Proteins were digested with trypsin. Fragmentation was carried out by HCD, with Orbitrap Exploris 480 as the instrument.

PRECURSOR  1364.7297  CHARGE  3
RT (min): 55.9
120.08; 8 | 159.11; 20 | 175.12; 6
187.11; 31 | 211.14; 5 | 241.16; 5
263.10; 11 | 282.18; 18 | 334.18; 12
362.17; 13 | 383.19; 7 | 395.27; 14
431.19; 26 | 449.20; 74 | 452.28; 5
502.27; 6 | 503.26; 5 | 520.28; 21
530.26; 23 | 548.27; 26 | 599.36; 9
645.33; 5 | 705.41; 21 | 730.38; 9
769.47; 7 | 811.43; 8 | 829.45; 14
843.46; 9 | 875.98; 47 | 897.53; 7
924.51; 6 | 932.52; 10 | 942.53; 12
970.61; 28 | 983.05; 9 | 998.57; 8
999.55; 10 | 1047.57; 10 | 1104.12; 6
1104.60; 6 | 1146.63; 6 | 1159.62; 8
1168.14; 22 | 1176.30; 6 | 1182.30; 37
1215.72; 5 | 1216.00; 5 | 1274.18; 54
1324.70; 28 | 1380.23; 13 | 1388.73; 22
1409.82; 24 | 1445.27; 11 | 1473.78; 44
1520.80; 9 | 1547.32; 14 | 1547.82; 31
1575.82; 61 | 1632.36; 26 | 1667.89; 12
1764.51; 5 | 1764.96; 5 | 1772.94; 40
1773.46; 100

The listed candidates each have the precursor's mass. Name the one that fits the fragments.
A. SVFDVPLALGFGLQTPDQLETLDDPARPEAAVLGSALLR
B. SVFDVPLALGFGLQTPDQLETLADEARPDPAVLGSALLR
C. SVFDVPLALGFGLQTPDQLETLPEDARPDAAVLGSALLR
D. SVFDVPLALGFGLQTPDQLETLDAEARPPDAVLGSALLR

The answer is C.

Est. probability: 0.99
Labelled peaks: 175.12 [y1], 970.61 [y10], 1409.82 [y14], 705.41 [y14++], 875.98 [y17++], 932.52 [y18++], 983.05 [y19++], 1047.57 [y20++], 1104.12 [y21++], 1168.14 [y22++], 1274.18 [y24++], 1324.70 [y25++], 1388.73 [y26++], 1445.27 [y27++], 1473.78 [y28++], 1547.32 [y29++], 1575.82 [y30++], 1632.36 [y31++], 1667.89 [y32++], 1772.94 [y34++], 187.11 [b2], 334.18 [b3], 449.20 [b4], 548.27 [b5], 645.33 [b6], 829.45 [b8], 942.53 [b9], 999.55 [b10], 1146.63 [b11], 599.36 [y6-NH3], 1159.62 [y22-NH3++], 1380.23 [y26-NH3++], 431.19 [b4-H2O], 530.26 [b5-H2O], 811.43 [b8-H2O], 924.51 [b9-H2O], 159.11 [a2], 520.28 [a5], 211.14 [internal-PL], 263.10 [internal-FD], 282.18 [internal-PLA], 362.17 [internal-VFD], 395.27 [internal-PLAL], 120.08 [imm(F)], 1547.82 [y29++ M+1]